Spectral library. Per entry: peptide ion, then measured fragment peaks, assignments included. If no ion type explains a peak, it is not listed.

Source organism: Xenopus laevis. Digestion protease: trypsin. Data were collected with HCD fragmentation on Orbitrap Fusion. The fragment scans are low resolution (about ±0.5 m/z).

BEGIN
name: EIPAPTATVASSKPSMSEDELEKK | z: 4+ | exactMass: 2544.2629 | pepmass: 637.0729
      M/Z    Height Annotation
-----------------------------
   129.10      0.49    y1-H2O
   147.06      0.13        y1
   215.07      0.78        a2
   225.15      0.10    b2-H2O
   243.15      0.12        b2
   627.35      0.11   b13(2+)
   646.81      0.35 y11(2+) or y18(3+)
   712.63      1.00   y20(3+)
   797.89      0.17   y14(2+)
   833.49      0.40   y15(2+)
   883.35      0.12   y16(2+)
   933.56      0.15 y17(2+) or b10-H2O
   969.16      0.26   y18(2+)
   977.63      0.09        y8
  1019.55      0.14   y19(2+)
  1020.66      0.16   b11-H2O
  1059.24      0.07 y20-H2O(2+)
  1292.51      0.26       y11
  1293.51      0.23  y11 iso1
END
Posterior probability: 99%

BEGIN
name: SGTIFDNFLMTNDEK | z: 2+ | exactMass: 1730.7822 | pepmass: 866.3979
      M/Z    Height Annotation
-----------------------------
   120.17      0.30 immonium F
   129.13      0.31    y1-H2O
   147.11      0.26        y1
   228.04      0.41    b3-H2O
   246.08      0.61        b3
   276.06      0.28        y2
   341.18      0.52    b4-H2O
   488.20      0.20 b5-H2O or y4-NH3
   505.21      0.29        y4
   606.27      0.74        y5
   607.23      0.19   y5 iso1
   737.18      0.83        y6
   850.34      0.50        y7
   997.42      0.38        y8
  1111.49      0.33        y9
  1112.41      0.29   y9 iso1
  1226.44      0.41       y10
  1373.47      1.00       y11
  1374.51      0.54  y11 iso1
END
Posterior probability: 99%

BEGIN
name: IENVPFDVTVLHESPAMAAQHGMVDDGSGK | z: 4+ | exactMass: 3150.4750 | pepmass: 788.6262
      M/Z    Height Annotation
-----------------------------
   129.05      0.08    y1-H2O
   147.05      0.05        y1
   186.10      0.24    y2-H2O
   215.11      0.20        a2
   243.08      0.29        b2
   348.09      0.10        y4
   357.13      0.44        b3
   358.08      0.09   b3 iso1
   428.20      0.15        a4
   456.17      0.09        b4
   463.14      0.08        y5
   501.78      0.14   y10(2+)
   560.16      0.05    y6-H2O
   659.25      0.04    y7-H2O
   786.53      0.08   y16(2+)
   818.25      0.09   y24(3+)
   830.55      0.10 b15-H2O(2+)
   865.27      0.17        y9
   867.30      0.15   y25(3+)
   894.17      0.13   y18(2+)
   899.68      1.00   y26(3+)
   963.07      0.25   y19(2+)
  1002.29      0.12       y10
  1003.22      0.06  y10 iso1
  1019.84      0.17   y20(2+)
  1069.03      0.09   y21(2+)
  1169.12      0.05   y23(2+)
  1201.53      0.05       y12
  1226.73      0.06   y24(2+)
  1348.80      0.14   y26(2+)
END
Posterior probability: 99%

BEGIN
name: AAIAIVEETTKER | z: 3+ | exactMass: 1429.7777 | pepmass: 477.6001
      M/Z    Height Annotation
-----------------------------
   157.10      1.00    y1-H2O
   496.36      0.56    y8(2+)
   539.15      0.36        b6
   588.49      0.49   y10(2+)
   634.29      0.29        y5
   763.27      0.36        y6
   892.36      0.60        y7
   893.26      0.17   y7 iso1
   974.52      0.10    y8-NH3
   991.42      0.52        y8
   992.37      0.23   y8 iso1
  1104.54      0.10        y9
END
Posterior probability: 95%

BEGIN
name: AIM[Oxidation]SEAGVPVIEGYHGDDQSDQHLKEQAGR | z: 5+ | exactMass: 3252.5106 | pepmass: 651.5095
      M/Z    Height Annotation
-----------------------------
   157.09      0.13 a2 or y1-H2O
   185.22      0.20        b2
   332.12      0.11        b3
   431.26      0.12        y4
   469.88      0.12    y8(2+)
   530.21      0.11    b5-H2O
   560.31      0.27        y5
   688.37      0.34        y6
   724.18      0.31   y19(3+)
   761.77      1.00   y20(3+)
   795.11      0.39   y21(3+)
   801.40      0.16        y7
   827.30      0.80   y22(3+)
   842.53      0.45   y15(2+)
   902.13      0.07 y16-H2O(2+)
   903.18      0.08   y25(3+)
   910.96      0.28   y16(2+)
  1021.07      0.25   y18(2+)
  1076.58      0.13 y19-H2O(2+)
  1085.70      0.14 y19(2+) or b21-H2O(2+)
  1142.23      0.18   y20(2+)
END
Posterior probability: 99%